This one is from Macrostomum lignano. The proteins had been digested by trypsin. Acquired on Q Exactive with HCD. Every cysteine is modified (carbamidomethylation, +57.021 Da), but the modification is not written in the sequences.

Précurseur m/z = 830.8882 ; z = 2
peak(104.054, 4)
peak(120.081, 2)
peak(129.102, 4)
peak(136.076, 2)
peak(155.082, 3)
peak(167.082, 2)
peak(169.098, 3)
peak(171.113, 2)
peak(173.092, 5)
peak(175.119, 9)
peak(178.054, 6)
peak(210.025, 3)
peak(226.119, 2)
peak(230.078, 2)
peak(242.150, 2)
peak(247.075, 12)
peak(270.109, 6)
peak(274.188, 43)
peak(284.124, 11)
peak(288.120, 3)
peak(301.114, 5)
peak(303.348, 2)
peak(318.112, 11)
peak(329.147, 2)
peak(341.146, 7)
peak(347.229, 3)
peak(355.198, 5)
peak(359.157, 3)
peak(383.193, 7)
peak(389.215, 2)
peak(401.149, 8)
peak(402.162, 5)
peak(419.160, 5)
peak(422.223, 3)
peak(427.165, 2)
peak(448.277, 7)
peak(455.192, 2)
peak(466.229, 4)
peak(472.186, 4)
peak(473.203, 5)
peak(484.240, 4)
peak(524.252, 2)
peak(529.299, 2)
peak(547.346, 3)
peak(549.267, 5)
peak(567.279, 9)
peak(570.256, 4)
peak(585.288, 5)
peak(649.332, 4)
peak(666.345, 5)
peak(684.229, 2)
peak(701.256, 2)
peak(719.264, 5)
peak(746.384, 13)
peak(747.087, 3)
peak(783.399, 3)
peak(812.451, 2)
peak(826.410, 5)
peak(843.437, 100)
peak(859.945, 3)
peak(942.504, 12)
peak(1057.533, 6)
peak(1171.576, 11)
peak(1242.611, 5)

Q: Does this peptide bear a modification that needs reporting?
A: The answer is no.

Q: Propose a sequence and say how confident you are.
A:
- MDATANDVPPPYDVR (confidence 99%)

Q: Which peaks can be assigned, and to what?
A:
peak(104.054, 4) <imm M>
peak(120.081, 2) <unassigned>
peak(129.102, 4) <unassigned>
peak(136.076, 2) <imm Y>
peak(155.082, 3) <int(AT-H2O)>
peak(167.082, 2) <unassigned>
peak(169.098, 3) <unassigned>
peak(171.113, 2) <unassigned>
peak(173.092, 5) <int(AT)>
peak(175.119, 9) <y1>
peak(178.054, 6) <unassigned>
peak(210.025, 3) <unassigned>
peak(226.119, 2) <unassigned>
peak(230.078, 2) <int(ND)>
peak(242.150, 2) <unassigned>
peak(247.075, 12) <b2>
peak(270.109, 6) <int(DAT-H2O)>
peak(274.188, 43) <y2>
peak(284.124, 11) <unassigned>
peak(288.120, 3) <int(DAT)>
peak(301.114, 5) <int(AND)>
peak(303.348, 2) <unassigned>
peak(318.112, 11) <b3>
peak(329.147, 2) <int(NDV)>
peak(341.146, 7) <unassigned>
peak(347.229, 3) <unassigned>
peak(355.198, 5) <unassigned>
peak(359.157, 3) <int(DATA)>
peak(383.193, 7) <unassigned>
peak(389.215, 2) <y3>
peak(401.149, 8) <b4-H2O>
peak(402.162, 5) <int(TAND)>
peak(419.160, 5) <b4>
peak(422.223, 3) <y7 2+>
peak(427.165, 2) <unassigned>
peak(448.277, 7) <unassigned>
peak(455.192, 2) <unassigned>
peak(466.229, 4) <unassigned>
peak(472.186, 4) <b5-H2O>
peak(473.203, 5) <int(PPYD)>
peak(484.240, 4) <unassigned>
peak(524.252, 2) <unassigned>
peak(529.299, 2) <unassigned>
peak(547.346, 3) <unassigned>
peak(549.267, 5) <unassigned>
peak(567.279, 9) <unassigned>
peak(570.256, 4) <int(PPPYD)>
peak(585.288, 5) <unassigned>
peak(649.332, 4) <y5>
peak(666.345, 5) <unassigned>
peak(684.229, 2) <unassigned>
peak(701.256, 2) <b7-H2O>
peak(719.264, 5) <b7>
peak(746.384, 13) <y6>
peak(747.087, 3) <unassigned>
peak(783.399, 3) <unassigned>
peak(812.451, 2) <unassigned>
peak(826.410, 5) <y7-NH3>
peak(843.437, 100) <y7>
peak(859.945, 3) <unassigned>
peak(942.504, 12) <y8>
peak(1057.533, 6) <y9>
peak(1171.576, 11) <y10>
peak(1242.611, 5) <y11>

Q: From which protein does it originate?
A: Uncharacterized protein (BOX15_Mlig005470g1, A0A267GML3), residues 422 to 436; number of other genes with the same peptide: 1.

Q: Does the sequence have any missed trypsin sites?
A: Count: 0.

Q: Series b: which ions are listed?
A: b2, b3, b4 and b7.

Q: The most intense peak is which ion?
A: The peak at m/z 843.437 comes from y7, that is, the last 7 residues (PPPYDVR), charge 1+.